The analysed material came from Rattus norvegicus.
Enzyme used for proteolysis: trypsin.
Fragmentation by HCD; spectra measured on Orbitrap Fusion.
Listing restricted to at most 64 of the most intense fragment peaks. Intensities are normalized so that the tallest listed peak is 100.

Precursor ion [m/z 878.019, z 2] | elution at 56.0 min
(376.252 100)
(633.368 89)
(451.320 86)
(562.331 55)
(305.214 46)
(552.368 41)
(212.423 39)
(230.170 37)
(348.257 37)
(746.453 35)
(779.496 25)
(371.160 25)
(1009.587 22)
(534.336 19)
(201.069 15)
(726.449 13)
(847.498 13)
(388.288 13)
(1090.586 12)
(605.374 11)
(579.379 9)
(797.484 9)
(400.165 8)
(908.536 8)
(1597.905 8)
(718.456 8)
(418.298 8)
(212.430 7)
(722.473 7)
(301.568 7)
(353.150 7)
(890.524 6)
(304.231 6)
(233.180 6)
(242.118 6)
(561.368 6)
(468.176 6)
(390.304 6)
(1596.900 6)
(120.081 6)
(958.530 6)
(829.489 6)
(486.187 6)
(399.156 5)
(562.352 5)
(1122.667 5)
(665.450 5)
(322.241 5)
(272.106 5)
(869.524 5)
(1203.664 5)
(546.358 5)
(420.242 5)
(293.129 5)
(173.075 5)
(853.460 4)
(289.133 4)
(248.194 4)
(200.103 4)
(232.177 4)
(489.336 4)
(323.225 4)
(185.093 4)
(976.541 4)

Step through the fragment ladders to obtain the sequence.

Given a precursor m/z of 878.019 and a charge of 2+, the neutral mass equals 1754.023 Da.

The y series is read from the C-terminus and starts from water plus a proton (19.018):
y1 451.320: +432.302 = K(+304.21)
y2 552.368: +101.048 = T
y3 665.450: +113.082 = L/I
y4 722.473: +57.023 = G
y5 779.496: +57.023 = G
y6 908.536: +129.040 = E
y7 1009.587: +101.051 = T
y8 1122.667: +113.080 = L/I
MH+ minus the last y ion: 632.36 = a gap, left open

Stepping through the b ions from the N-terminus, beginning from a proton (1.007):
b1 376.252: +375.245 = A with the terminal +304.21
b2 562.331: +186.079 = W
b3 633.368: +71.037 = A
b4 746.453: +113.085 = L/I
b5 847.498: +101.045 = T
b6 976.541: +129.043 = E
b? 1090.586: +114.045 = a gap consistent with N, or G + G
b? 1203.664: +113.078 = L/I
What remains between the final b ion and the whole peptide (MH+, less water)? 533.36 = a gap that may be K(+304.21) + T (this step gives no order)

(tmtpro)-AWAITEGGITK(tmtpro) matches; calculated mass 1754.022 Da. Telling L from I takes more than these masses.

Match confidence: firm
Fragment ions: 376.252 (b1), 633.368 (b3), 451.320 (y1), 562.331 (b2), 305.214 (whole tag), 552.368 (y2), 348.257 (a1), 746.453 (b4), 779.496 (y5), 1009.587 (y7), 534.336 (a2), 847.498 (b5), 1090.586 (b8), 605.374 (a3), 908.536 (y6), 718.456 (a4), 722.473 (y4), 890.524 (y6-H2O), 958.530 (b6-H2O), 829.489 (b5-H2O), 1122.667 (y8), 665.450 (y3), 1203.664 (b9), 976.541 (b6)